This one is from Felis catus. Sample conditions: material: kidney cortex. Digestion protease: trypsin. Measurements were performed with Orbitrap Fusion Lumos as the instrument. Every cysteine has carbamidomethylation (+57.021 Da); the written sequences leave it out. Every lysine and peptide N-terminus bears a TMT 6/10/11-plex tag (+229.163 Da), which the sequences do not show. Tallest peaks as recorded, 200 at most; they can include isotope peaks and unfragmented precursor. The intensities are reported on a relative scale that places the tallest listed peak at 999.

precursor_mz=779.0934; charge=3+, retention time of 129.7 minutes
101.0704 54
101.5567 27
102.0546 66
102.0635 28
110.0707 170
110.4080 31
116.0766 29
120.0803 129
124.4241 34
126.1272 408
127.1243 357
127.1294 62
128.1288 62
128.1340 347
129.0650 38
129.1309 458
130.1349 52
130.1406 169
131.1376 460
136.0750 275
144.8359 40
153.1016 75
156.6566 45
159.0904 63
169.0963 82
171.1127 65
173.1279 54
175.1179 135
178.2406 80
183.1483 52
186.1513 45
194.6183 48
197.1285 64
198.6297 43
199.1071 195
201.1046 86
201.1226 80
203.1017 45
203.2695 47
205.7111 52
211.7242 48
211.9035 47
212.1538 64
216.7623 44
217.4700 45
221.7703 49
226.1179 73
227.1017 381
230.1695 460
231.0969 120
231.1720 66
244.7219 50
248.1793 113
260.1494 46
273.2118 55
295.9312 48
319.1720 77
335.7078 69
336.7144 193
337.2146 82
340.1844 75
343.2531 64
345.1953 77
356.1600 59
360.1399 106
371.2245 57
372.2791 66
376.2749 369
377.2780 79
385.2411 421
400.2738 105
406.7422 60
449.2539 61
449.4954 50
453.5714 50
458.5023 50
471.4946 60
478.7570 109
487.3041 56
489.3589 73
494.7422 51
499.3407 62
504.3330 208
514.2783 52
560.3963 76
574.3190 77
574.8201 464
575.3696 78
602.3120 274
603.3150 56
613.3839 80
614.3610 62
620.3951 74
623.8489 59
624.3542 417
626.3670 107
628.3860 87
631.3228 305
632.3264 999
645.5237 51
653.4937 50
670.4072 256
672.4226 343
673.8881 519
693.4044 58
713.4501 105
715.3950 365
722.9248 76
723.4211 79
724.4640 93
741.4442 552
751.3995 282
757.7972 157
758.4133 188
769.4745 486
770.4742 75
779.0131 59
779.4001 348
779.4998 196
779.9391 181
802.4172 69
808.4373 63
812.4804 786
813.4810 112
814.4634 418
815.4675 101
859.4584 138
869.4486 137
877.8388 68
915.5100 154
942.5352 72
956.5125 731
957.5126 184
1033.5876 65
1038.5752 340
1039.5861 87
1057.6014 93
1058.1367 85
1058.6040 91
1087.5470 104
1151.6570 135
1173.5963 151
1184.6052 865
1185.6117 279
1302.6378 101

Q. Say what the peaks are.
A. 175.12 -> y(1) +R, 319.17 -> y(3) +GS, 614.36 -> y(6) +PVV, 758.41 -> y(8) +SG, 859.46 -> y(9) +T, 956.51 -> y(10) +P, 478.76 -> y(10)^2, 1087.55 -> y(11) +M, 1184.61 -> y(12) +P, 400.27 -> b(2) +GI, 499.34 -> b(3) +V, 613.38 -> b(4) +N, 670.41 -> b(5) +G, 741.44 -> b(6) +A, 812.48 -> b(7) +A, 1038.58 -> b(9) +PE, 1151.66 -> b(10) +L, 372.28 -> a(2), 713.45 -> a(6), 340.18 -> int PEL, 102.05 -> E immonium, 230.17 -> whole tag, 126.13 -> tag reporter, 127.12 -> tag reporter, 127.13 -> tag reporter, 128.13 -> tag reporter, 128.13 -> tag reporter, 129.13 -> tag reporter, 130.13 -> tag reporter, 130.14 -> tag reporter, 131.14 -> tag reporter, 231.17 -> whole tag M+1, 813.48 -> b(7) M+1, 957.51 -> y(10) M+1, 1039.59 -> b(9) M+1, 1185.61 -> y(12) M+1

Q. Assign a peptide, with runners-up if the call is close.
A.
- GIVNGAAPELPMPTSGPVVGSR	99%

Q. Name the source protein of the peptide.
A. V-type proton ATPase subunit B, brain isoform (PGM1, A0ABI7ZMF7), residues 149 to 170.

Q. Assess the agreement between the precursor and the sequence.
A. Since the calculated m/z is 779.0929, the error works out to +0.6 ppm.

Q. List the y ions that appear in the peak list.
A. y1, y3, y6, y8, y9, y10, y11 and y12.

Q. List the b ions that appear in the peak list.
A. b2, b3, b4, b5, b6, b7, b9 and b10.